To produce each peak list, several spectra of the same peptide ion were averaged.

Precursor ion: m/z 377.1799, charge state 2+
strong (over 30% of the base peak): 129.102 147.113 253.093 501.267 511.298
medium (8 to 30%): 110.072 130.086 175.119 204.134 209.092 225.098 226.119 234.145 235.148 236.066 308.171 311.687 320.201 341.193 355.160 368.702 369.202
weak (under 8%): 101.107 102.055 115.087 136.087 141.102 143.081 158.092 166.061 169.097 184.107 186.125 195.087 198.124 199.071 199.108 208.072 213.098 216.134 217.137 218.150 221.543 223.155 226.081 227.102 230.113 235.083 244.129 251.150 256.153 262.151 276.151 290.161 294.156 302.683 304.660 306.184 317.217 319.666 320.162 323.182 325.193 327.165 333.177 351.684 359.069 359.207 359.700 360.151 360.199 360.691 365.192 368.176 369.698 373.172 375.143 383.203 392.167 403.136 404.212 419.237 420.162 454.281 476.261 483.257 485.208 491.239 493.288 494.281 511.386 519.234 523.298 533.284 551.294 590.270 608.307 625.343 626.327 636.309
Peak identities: 101.107 Imm-K | 102.055 Imm-E | 110.072 Imm-H | 129.102 y1-H2O | 130.086 y1-NH3 | 147.113 y1 | 225.098 a2 | 226.119 int(PAG) | 235.083 b2-H2O | 253.093 b2 | 319.666 y6 2+ | 333.177 y3 | 355.160 int(PAGE) | 368.176 parent-H2O 2+ | 404.212 y4 | 483.257 y5-H2O | 501.267 y5
Peptide candidates: {"DHPAGEK": "99%"}
Modifications: none
Chemical formula: C31H48N10O12
Explained intensity: 39%
Backbone bonds with an ion: 5 of 6
Protein's organism: Escherichia coli

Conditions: The biological material was derived from Escherichia coli. Frag. method: HCD.